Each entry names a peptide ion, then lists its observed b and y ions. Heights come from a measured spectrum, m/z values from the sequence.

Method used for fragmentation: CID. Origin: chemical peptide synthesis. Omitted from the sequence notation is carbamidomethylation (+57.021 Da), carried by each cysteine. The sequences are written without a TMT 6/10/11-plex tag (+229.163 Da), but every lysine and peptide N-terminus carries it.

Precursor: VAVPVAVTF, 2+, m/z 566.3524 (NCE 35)
267.134	52	y2
366.202	4	y3
437.239	4	y4
499.344	8	b3
633.361	8	y6
695.465	8	b5
766.502	21	b6
865.571	100	b7

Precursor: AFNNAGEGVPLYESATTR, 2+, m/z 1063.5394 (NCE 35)
377.214	17	y3
448.251	9	y4
519.267	3	y9++
535.283	16	y5
562.319	13	b3
568.801	6	y10++
597.312	10	y11++
661.833	3	y12++
664.326	20	y6
676.362	19	b4
690.344	7	y13++
725.862	4	y14++
747.399	26	b5
782.884	10	y15++
804.420	15	b6
827.389	13	y7
839.905	7	y16++
913.439	13	y17++
933.463	46	b7
940.473	28	y8
990.484	44	b8
1037.526	100	y9
1089.553	61	b9
1136.595	14	y10
1186.605	8	b10
1193.616	30	y11
1299.689	16	b11
1322.659	7	y12
1379.680	25	y13
1450.717	19	y14
1462.753	4	b12
1564.760	6	y15
1591.795	12	b13
1678.827	12	b14
1749.865	19	b15
1825.871	10	y17
1850.912	2	b16
1951.960	11	b17

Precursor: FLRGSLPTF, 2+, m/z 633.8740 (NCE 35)
267.134	14	y2
352.226	4	b4++
364.187	44	y3
377.239	12	b1
395.742	18	b5++
445.758	4	y8++
452.284	36	b6++
477.271	8	y4
490.323	8	b2
500.811	51	b7++
551.335	100	b8++
564.303	1	y5
621.324	3	y6
646.424	7	b3
703.445	3	b4
777.425	8	y7
790.477	12	b5
890.509	18	y8
903.561	65	b6
1101.662	7	b8